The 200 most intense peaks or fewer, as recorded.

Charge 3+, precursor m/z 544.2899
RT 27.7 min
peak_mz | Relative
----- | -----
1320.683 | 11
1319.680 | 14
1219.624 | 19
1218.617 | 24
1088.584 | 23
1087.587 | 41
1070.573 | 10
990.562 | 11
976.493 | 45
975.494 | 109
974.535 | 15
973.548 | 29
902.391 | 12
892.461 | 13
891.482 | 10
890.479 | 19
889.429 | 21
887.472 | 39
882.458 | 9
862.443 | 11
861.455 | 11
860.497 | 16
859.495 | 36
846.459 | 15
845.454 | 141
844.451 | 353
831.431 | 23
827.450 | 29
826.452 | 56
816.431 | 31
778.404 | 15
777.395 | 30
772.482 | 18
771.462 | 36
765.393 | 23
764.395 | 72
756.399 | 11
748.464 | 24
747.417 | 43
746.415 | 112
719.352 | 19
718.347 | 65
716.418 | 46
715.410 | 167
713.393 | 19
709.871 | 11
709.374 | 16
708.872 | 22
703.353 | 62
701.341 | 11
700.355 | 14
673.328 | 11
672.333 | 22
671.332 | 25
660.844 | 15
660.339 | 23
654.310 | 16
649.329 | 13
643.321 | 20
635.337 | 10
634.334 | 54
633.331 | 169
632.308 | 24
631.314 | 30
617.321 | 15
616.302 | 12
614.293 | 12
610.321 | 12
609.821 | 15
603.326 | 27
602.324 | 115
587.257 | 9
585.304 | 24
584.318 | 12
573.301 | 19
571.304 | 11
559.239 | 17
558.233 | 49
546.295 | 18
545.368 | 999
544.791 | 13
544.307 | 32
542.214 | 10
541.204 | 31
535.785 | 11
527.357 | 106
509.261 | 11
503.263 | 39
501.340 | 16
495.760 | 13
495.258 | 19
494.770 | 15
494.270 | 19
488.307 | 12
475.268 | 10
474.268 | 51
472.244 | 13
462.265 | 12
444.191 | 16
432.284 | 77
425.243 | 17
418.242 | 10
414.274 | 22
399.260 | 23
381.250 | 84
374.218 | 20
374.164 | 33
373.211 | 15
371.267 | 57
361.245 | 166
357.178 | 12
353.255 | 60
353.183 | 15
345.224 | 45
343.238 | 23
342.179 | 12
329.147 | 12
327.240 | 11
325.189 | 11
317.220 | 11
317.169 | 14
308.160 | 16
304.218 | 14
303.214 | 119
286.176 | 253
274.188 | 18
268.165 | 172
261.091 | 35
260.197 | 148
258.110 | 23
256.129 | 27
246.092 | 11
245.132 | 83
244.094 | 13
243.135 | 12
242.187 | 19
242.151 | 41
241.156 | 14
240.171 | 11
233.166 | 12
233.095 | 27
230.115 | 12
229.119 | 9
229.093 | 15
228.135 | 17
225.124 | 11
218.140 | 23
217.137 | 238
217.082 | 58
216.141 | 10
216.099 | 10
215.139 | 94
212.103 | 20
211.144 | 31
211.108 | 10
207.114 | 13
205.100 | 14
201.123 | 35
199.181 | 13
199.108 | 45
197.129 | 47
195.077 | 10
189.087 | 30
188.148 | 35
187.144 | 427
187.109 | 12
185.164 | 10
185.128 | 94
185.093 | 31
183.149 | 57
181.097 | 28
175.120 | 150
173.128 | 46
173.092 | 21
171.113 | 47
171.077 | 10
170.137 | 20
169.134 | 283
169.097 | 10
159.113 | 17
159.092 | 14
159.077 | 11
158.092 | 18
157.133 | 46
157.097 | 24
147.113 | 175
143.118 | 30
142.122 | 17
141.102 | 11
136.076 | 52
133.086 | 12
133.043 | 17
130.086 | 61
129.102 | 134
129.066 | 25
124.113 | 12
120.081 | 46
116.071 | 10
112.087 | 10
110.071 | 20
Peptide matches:
- TLPTMNNLISQDKR, probability 0.99
PTMs: none | Formula: C68H119N21O23S | Theoretical neutral mass: 1629.8508 Da | Error: -1.8 ppm | Bond coverage: 12 of 13 | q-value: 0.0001 | From protein: E3 ubiquitin-protein ligase RNF213 (RNF213, Q63HN8) | Residues: 4695-4708 | Observed mass: 1629.848 Da | Residues the ladder does not order: T1-L2
What each peak is: 112.087 Imm-R-NH3, 158.092 y1-NH3, 175.120 y1, 187.144 a2, 188.148 a2 isotope, 197.129 b2-H2O, 215.139 b2, 216.141 b2 isotope, 303.214 y2, 304.218 y2 isotope, 308.160 y5-H2O 2+, 317.169 y5 2+, 342.179 internal NNL, 418.242 y3, 444.191 internal PTMN, 535.785 y9-NH3 2+, 546.295 y4, 558.233 internal PTMNN, 559.239 internal PTMNN isotope, 609.821 y10 2+, 610.321 y10 2+ isotope, 616.302 y5-NH3, 633.331 y5, 634.334 y5 isotope, 635.337 y5 2nd isotope, 660.339 y11 2+, 660.844 y11 2+ isotope, 700.355 y12-NH3 2+, 708.872 y12 2+, 709.374 y12 2+ isotope, 709.871 y12 2+ 2nd isotope, 746.415 y6, 747.417 y6 isotope, 756.399 y13-H2O 2+, 859.495 y7, 860.497 y7 isotope, 973.548 y8, 1070.573 y9-NH3, 1087.587 y9, 1088.584 y9 isotope, 1218.617 y10, 1219.624 y10 isotope, 1319.680 y11, 1320.683 y11 isotope
Probably mixed in: LMELQEAVR [z=2] - 245.132 b2, 274.188 y2, 345.224 y3, 474.268 y4, 602.324 y5, 715.410 y6, 844.451 y7, 975.494 y8

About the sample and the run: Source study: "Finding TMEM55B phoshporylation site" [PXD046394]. The specimen is from Homo sapiens. Recorded for this sample: strain: U2OS; material: cells; genotype: TMEM55B wild type-GFP expression (adenovirus); extract: GFP pull-down, gel band, chymotrypsin digest. The fragmentation method was HCD, and the measurements were made on Orbitrap Fusion Lumos.